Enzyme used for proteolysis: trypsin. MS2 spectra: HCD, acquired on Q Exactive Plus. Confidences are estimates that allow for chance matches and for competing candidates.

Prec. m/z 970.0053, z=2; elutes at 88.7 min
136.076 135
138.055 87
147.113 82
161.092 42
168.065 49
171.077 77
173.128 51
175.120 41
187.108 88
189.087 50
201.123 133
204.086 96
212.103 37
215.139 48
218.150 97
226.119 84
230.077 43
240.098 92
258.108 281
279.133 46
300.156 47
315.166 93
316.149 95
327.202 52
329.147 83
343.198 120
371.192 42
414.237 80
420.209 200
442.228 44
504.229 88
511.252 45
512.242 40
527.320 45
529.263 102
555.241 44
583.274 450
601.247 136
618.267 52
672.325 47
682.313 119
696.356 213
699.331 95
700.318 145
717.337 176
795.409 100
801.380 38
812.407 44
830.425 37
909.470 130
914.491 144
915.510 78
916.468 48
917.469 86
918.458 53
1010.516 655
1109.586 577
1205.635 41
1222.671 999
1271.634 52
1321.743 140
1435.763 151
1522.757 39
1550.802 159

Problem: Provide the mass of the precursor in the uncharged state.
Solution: In daltons, 1937.996, from (m/z − 1.00728) × 2.

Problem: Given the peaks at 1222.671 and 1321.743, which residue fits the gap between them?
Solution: The distance between the peaks is 99.072, which fits the residue mass of valine (V), 99.068.

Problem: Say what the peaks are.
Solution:
y1 +K: 147.113
y2 +A: 218.150
y4 +SD: 420.209
y5 +Y: 583.274
y6 +I: 696.356
y8 +NV: 909.470
y9 +T: 1010.516
y10 +V: 1109.586
y11 +L: 1222.671
y12 +V: 1321.743
y13 +N: 1435.763
y14 +D: 1550.802
b2 +ST: 189.087
b5 +SLD: 504.229
b6 +N: 618.267
b7 +V: 717.337
b8 +L: 830.425
y2-NH3: 201.123
y3-H2O: 315.166
y3-NH3: 316.149
y11-NH3: 1205.635
y17-H2O^2: 917.469
b2-H2O: 171.077
b3-H2O: 258.108
b4-H2O: 371.192
b6-NH3: 601.247
b7-H2O: 699.331
b7-NH3: 700.318
b8-H2O: 812.407
a2: 161.092
int(DN): 230.077
int(NVL): 327.202
int(DNV): 329.147
int(VTNV): 414.237
int(LDNV): 442.228
immonium Y: 136.076

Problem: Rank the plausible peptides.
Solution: STSLDNVLVTNVIYSDAK - 99%

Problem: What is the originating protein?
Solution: Shwachman-Bodian-Diamond protein (GL50803_0040521, A0A644EXU7, Giardia intestinalis), residues 35 to 52.